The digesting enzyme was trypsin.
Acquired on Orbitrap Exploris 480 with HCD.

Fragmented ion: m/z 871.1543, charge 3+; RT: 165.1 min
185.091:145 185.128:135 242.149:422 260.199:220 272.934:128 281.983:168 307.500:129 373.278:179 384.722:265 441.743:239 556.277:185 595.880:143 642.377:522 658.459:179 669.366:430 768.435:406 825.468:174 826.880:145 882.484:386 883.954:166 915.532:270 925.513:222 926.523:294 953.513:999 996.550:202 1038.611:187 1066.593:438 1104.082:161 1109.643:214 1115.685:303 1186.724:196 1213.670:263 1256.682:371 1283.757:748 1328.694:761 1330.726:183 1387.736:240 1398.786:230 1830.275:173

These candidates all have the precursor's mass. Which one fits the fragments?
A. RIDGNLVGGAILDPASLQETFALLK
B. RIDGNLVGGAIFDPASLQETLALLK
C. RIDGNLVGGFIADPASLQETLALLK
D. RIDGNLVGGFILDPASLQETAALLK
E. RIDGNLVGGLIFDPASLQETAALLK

B fits best.

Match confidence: very strong
Matched peaks: int(AI) = 185.13, int(LQ) = 242.15, y2 = 260.20, y3 = 373.28, b7(2+) = 384.72, b9(2+) = 441.74, b5 = 556.28, y12(2+) = 642.38, y6 = 658.46, b6 = 669.37, b7 = 768.44, b8 = 825.47, b9 = 882.48, b10 = 953.51, a11 = 1038.61, b11 = 1066.59, y10 = 1115.69, y11 = 1186.72, b12 = 1213.67, y12 = 1283.76, b13 = 1328.69, y13 = 1398.79